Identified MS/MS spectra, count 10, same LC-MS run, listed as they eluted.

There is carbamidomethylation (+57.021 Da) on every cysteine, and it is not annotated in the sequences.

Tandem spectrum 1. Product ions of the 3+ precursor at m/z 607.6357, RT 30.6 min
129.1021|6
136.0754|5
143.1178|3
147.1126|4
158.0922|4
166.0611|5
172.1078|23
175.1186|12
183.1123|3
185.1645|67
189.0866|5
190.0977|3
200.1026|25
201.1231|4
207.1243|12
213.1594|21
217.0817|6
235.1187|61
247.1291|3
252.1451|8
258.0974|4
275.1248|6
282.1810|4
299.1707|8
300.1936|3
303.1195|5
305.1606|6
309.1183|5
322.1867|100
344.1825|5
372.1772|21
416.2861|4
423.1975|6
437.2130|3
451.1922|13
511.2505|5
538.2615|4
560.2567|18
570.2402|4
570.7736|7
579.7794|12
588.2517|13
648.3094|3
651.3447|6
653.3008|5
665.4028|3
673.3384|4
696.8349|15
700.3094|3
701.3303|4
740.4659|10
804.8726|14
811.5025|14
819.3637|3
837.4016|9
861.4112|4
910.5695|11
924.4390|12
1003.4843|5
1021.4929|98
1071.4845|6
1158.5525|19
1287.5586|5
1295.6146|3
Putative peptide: VLSEPHHPSGELTDFR (confident)
Organism: Escherichia coli
Fragment annotation: 158.0922 -> y1-NH3; 175.1186 -> y1; 183.1123 -> internal LS-H2O; 185.1645 -> a2; 189.0866 -> internal SE-CO; 201.1231 -> internal LS; 207.1243 -> internal PH-CO; 213.1594 -> b2; 217.0817 -> internal SE; 235.1187 -> internal PH; 247.1291 -> internal HH-CO; 275.1248 -> internal HH; 282.1810 -> b3-H2O; 300.1936 -> b3; 305.1606 -> y2-NH3; 322.1867 -> y2; 344.1825 -> internal ELT; 372.1772 -> internal PHH; 437.2130 -> y3; 451.1922 -> internal SEPH; 511.2505 -> y9^2+; 538.2615 -> y4; 570.7736 -> y10-H2O^2+; 579.7794 -> y10^2+; 648.3094 -> y11^2+; 651.3447 -> y5; 696.8349 -> y12^2+; 804.8726 -> y14^2+; 837.4016 -> y7; 861.4112 -> y15^2+; 924.4390 -> y8; 1003.4843 -> y9-H2O; 1021.4929 -> y9; 1158.5525 -> y10; 1295.6146 -> y11

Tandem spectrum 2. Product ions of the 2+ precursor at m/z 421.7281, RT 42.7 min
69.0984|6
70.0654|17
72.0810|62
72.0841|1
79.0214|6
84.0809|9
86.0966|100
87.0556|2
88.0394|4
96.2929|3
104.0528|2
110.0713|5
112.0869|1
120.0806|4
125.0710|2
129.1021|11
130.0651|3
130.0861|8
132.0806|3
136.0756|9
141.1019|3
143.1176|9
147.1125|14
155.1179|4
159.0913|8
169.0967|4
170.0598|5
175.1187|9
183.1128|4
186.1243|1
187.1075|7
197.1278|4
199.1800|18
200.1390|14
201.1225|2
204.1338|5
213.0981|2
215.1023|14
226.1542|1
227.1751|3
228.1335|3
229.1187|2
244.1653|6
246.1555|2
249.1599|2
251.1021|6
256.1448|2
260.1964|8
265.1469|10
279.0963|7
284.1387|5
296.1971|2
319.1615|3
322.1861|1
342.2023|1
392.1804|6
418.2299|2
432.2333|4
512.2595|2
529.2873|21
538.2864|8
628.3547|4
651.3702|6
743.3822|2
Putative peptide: VDVPWAR (confident)
Organism: Escherichia coli
Fragment annotation: 70.0654 -> imm. P; 72.0810 -> imm. V; 88.0394 -> imm. D; 112.0869 -> imm. R-NH3; 159.0913 -> imm. W; 175.1187 -> y1; 187.1075 -> a2; 215.1023 -> b2; 246.1555 -> y2; 265.1469 -> y4^2+; 432.2333 -> y3; 512.2595 -> y4-NH3; 529.2873 -> y4; 628.3547 -> y5; 743.3822 -> y6

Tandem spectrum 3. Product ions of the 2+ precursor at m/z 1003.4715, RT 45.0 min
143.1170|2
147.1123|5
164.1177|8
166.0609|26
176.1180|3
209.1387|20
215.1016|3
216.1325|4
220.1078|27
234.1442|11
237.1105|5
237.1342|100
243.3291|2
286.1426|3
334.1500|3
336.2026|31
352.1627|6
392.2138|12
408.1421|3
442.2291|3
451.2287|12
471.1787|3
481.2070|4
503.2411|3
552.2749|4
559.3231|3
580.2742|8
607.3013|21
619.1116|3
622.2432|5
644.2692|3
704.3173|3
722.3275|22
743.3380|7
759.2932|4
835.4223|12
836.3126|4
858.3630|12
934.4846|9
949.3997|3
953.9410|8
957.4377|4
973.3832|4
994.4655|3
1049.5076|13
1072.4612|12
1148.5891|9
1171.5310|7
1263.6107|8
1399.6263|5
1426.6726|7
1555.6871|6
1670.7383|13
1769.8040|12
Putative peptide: VHVDEYDVDVIDSQSASK (confident)
Organism: Escherichia coli
Fragment annotation: 147.1123 -> y1; 209.1387 -> a2; 215.1016 -> internal VD; 216.1325 -> y2-H2O; 234.1442 -> y2; 237.1342 -> b2; 336.2026 -> b3; 352.1627 -> internal HVD; 392.2138 -> y4; 408.1421 -> internal DEY; 451.2287 -> b4; 481.2070 -> internal HVDE; 503.2411 -> y5-NH3; 552.2749 -> a5; 580.2742 -> b5; 607.3013 -> y6; 704.3173 -> y7-H2O; 722.3275 -> y7; 743.3380 -> b6; 835.4223 -> y8; 858.3630 -> b7; 934.4846 -> y9; 953.9410 -> y17^2+; 957.4377 -> b8; 994.4655 -> prec-H2O^2+; 1049.5076 -> y10; 1072.4612 -> b9; 1148.5891 -> y11; 1171.5310 -> b10; 1263.6107 -> y12; 1399.6263 -> b12; 1426.6726 -> y13; 1555.6871 -> y14; 1670.7383 -> y15; 1769.8040 -> y16

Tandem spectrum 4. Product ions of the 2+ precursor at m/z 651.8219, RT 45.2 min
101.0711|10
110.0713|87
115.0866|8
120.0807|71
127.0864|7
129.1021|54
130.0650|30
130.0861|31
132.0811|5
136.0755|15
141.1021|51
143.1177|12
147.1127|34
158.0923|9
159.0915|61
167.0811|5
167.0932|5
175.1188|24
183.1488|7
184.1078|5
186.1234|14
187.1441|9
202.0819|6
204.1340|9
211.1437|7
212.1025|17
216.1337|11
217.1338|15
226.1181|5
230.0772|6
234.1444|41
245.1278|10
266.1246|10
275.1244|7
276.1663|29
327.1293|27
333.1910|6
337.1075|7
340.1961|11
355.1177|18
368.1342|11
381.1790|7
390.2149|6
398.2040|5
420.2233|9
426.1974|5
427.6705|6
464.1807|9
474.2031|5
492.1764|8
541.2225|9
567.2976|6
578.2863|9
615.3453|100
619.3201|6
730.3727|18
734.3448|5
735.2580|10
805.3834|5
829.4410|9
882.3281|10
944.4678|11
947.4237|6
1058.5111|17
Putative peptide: FPNDVDPIETR (confident)
Organism: Escherichia coli
Fragment annotation: 120.0807 -> imm. F; 158.0923 -> y1-NH3; 175.1188 -> y1; 217.1338 -> a2; 245.1278 -> b2; 276.1663 -> y2; 327.1293 -> internal PND; 426.1974 -> internal PNDV; 474.2031 -> b4; 541.2225 -> internal PNDVD; 578.2863 -> y10^2+; 615.3453 -> y5; 730.3727 -> y6; 829.4410 -> y7; 944.4678 -> y8; 1058.5111 -> y9

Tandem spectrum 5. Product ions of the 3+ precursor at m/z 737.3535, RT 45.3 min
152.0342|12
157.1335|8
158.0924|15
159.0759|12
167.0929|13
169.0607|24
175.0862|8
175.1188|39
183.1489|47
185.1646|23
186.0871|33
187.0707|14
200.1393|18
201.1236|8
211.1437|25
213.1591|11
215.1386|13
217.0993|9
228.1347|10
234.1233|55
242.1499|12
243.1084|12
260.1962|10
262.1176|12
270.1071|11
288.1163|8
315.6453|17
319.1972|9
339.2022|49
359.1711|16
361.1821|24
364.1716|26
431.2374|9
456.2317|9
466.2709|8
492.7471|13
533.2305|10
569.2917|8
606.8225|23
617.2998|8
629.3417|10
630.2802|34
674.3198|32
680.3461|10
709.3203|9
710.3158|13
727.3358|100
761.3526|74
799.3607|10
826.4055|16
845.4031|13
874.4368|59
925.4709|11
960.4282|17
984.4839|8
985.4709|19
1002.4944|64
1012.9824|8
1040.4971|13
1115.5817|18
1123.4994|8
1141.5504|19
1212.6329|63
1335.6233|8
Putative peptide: GQGETLAFAGHTDVVPPGDADR (confident)
Organism: Escherichia coli
Fragment annotation: 158.0924 -> a2; 169.0607 -> b2-NH3; 175.1188 -> y1; 186.0871 -> b2; 243.1084 -> b3; 270.1071 -> internal PGD; 288.1163 -> internal GET; 315.6453 -> y6^2+; 361.1821 -> y3; 364.1716 -> y7^2+; 533.2305 -> y5; 630.2802 -> y6; 709.3203 -> y7-H2O; 710.3158 -> y7-NH3; 727.3358 -> y7; 826.4055 -> y8; 925.4709 -> y9; 984.4839 -> y19^2+; 1012.9824 -> y20^2+; 1040.4971 -> y10; 1141.5504 -> y11; 1335.6233 -> y13
Likely co-fragmented peptide: NFPIQLSGGEQQR (2+, m/z 737.38): 262.1176 -> b2; 359.1711 -> b3; 431.2374 -> y3; 617.2998 -> y5; 674.3198 -> y6; 761.3526 -> y7; 874.4368 -> y8; 1002.4944 -> y9; 1115.5817 -> y10; 1212.6329 -> y11

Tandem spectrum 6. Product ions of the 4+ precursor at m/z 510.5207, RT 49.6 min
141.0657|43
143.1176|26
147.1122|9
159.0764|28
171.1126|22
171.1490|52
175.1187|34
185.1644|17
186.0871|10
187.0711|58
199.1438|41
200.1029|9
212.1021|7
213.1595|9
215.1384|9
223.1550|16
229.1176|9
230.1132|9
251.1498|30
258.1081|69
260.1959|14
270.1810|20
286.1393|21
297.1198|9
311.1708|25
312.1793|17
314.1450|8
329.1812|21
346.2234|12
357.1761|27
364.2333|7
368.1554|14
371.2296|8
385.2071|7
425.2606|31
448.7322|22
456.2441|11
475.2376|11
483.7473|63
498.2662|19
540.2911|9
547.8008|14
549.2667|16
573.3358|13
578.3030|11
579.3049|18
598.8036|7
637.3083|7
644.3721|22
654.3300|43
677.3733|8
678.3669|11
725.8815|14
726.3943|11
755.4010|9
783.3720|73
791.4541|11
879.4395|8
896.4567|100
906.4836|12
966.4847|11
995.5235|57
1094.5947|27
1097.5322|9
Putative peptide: KIETHLEDMVAQANAQLK (fairly confident)
Organism: Escherichia coli
Fragment annotation: 147.1122 -> y1; 260.1959 -> y2; 371.2296 -> b3; 475.2376 -> b8-NH3^2+; 483.7473 -> b8^2+; 549.2667 -> b9^2+; 573.3358 -> y5; 598.8036 -> b10^2+; 644.3721 -> y6; 755.4010 -> y7-NH3; 966.4847 -> b8; 1097.5322 -> b9

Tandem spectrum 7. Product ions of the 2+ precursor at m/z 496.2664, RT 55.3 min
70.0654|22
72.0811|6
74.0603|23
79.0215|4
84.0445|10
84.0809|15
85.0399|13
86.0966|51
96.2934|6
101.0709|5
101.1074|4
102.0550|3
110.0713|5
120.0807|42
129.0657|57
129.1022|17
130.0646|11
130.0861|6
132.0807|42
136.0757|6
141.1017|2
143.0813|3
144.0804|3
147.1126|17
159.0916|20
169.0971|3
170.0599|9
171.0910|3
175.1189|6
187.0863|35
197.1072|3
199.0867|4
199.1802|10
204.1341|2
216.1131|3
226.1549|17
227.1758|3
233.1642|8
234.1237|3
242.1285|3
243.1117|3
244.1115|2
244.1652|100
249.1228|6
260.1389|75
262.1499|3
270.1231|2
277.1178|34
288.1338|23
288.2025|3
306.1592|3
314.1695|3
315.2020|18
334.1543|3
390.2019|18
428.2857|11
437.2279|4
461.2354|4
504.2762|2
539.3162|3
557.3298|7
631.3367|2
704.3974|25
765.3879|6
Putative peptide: TWFELAPK (confident)
Organism: Escherichia coli
Fragment annotation: 70.0654 -> imm. P; 74.0603 -> a1; 84.0445 -> imm. E-H2O; 84.0809 -> imm. K-NH3; 86.0966 -> imm. L/I; 101.1074 -> imm. K; 102.0550 -> imm. E; 120.0807 -> imm. F; 129.1022 -> y1-H2O; 130.0861 -> y1-NH3; 141.1017 -> internal AP-CO; 147.1126 -> y1; 159.0916 -> imm. W; 169.0971 -> internal AP; 226.1549 -> y2-H2O; 244.1652 -> y2; 249.1228 -> internal FE-CO; 260.1389 -> a2; 270.1231 -> b2-H2O; 277.1178 -> internal FE; 288.1338 -> b2; 306.1592 -> internal WF-CO; 314.1695 -> internal ELA; 315.2020 -> y3; 334.1543 -> internal WF; 390.2019 -> internal FEL; 428.2857 -> y4; 437.2279 -> y7-NH3^2+; 461.2354 -> internal FELA; 539.3162 -> y5-H2O; 557.3298 -> y5; 704.3974 -> y6

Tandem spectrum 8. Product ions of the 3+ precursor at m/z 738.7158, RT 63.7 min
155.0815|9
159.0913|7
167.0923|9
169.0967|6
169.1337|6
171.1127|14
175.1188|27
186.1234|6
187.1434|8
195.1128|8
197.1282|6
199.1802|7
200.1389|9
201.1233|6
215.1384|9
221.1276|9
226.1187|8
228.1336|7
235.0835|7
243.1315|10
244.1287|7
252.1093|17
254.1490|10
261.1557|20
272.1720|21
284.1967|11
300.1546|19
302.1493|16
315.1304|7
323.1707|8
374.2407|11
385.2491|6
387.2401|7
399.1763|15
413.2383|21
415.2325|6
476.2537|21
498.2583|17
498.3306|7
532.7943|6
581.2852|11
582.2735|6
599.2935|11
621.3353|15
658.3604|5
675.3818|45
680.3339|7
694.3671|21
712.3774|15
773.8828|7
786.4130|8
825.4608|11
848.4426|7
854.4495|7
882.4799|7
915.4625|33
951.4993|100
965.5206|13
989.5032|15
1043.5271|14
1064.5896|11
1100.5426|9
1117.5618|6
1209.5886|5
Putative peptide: KGAQPSVPWREEIDAFLDR (fairly confident)
Organism: Escherichia coli
Fragment annotation: 159.0913 -> imm. W; 169.0967 -> b2-NH3; 175.1188 -> y1; 186.1234 -> b2; 300.1546 -> internal IDA; 476.2537 -> b9^2+; 621.3353 -> y5; 773.8828 -> y12^2+; 915.4625 -> y15^2+; 951.4993 -> b9; 1043.5271 -> y18^2+
Likely co-fragmented peptide: NHFVTILGTIQGEQPGFINK (3+, m/z 738.40): 252.1093 -> b2; 261.1557 -> y2; 374.2407 -> y3; 399.1763 -> b3; 599.2935 -> b5; 675.3818 -> y6; 712.3774 -> b6; 825.4608 -> b7; 882.4799 -> b8; 989.5032 -> y9; 1117.5618 -> y10

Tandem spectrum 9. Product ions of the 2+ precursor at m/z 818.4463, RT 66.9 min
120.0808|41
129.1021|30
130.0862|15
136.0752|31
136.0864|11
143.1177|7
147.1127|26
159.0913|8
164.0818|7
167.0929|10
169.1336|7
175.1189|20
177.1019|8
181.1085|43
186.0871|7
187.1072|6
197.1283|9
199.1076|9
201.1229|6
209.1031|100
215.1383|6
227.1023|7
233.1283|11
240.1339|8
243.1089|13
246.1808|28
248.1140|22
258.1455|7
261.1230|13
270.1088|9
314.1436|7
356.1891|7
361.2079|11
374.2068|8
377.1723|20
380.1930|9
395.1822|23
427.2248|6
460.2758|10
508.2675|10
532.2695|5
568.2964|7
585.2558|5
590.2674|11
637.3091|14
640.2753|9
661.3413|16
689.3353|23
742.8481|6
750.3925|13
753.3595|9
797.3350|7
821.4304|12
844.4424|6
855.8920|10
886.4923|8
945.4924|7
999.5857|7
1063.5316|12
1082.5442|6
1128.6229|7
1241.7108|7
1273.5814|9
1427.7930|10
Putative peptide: HAWLELANQIVDVK (confident)
Organism: Escherichia coli
Fragment annotation: 129.1021 -> y1-H2O; 130.0862 -> y1-NH3; 147.1127 -> y1; 159.0913 -> imm. W; 181.1085 -> a2; 186.0871 -> internal AN; 209.1031 -> b2; 243.1089 -> internal NQ; 246.1808 -> y2; 314.1436 -> internal ANQ; 361.2079 -> y3; 377.1723 -> b3-H2O; 395.1822 -> b3; 460.2758 -> y4; 508.2675 -> b4; 532.2695 -> b9^2+; 637.3091 -> b5; 750.3925 -> b6; 821.4304 -> b7; 886.4923 -> y8; 999.5857 -> y9; 1063.5316 -> b9; 1128.6229 -> y10; 1241.7108 -> y11; 1427.7930 -> y12

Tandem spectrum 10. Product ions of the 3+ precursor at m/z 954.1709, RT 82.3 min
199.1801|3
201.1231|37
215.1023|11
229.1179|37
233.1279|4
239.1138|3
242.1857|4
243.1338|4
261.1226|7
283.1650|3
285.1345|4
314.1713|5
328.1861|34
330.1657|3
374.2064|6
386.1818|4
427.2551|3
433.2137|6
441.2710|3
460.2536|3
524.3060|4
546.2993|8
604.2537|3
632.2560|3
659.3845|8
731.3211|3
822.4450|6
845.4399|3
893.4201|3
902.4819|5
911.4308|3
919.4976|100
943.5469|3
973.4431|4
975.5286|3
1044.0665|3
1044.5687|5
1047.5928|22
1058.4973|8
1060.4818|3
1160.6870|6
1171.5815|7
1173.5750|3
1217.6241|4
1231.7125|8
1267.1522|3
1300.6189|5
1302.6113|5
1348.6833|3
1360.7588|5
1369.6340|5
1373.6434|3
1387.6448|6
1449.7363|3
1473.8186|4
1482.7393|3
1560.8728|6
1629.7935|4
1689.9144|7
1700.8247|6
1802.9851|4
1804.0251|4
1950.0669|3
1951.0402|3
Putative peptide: DLVVDMTHFIESLEAIKPYIIGNSR (confident)
Organism: Escherichia coli
Fragment annotation: 201.1231 -> a2; 215.1023 -> internal VD; 229.1179 -> b2; 233.1279 -> internal PY-CO; 239.1138 -> internal TH; 242.1857 -> internal IK; 243.1338 -> internal IE; 261.1226 -> internal PY; 285.1345 -> internal HF; 314.1713 -> internal VVD; 328.1861 -> b3; 330.1657 -> internal IES; 374.2064 -> internal PYI; 386.1818 -> internal THF; 427.2551 -> b4; 433.2137 -> y4; 460.2536 -> y8^2+; 524.3060 -> y9^2+; 546.2993 -> y5; 659.3845 -> y6; 822.4450 -> y7; 893.4201 -> b8-H2O; 911.4308 -> b8; 919.4976 -> y8; 975.5286 -> y17^2+; 1044.0665 -> y18^2+; 1044.5687 -> y18^2+ isotope; 1047.5928 -> y9; 1058.4973 -> b9; 1160.6870 -> y10; 1171.5815 -> b10; 1217.6241 -> y21^2+; 1231.7125 -> y11; 1267.1522 -> y22^2+; 1300.6189 -> b11; 1360.7588 -> y12; 1369.6340 -> b12-H2O; 1387.6448 -> b12; 1482.7393 -> b13-H2O; 1560.8728 -> y14; 1629.7935 -> b14; 1689.9144 -> y15; 1700.8247 -> b15; 1802.9851 -> y16; 1950.0669 -> y17

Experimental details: The sample was prepared from Escherichia coli. Protease: trypsin. Acquired on Q Exactive with HCD.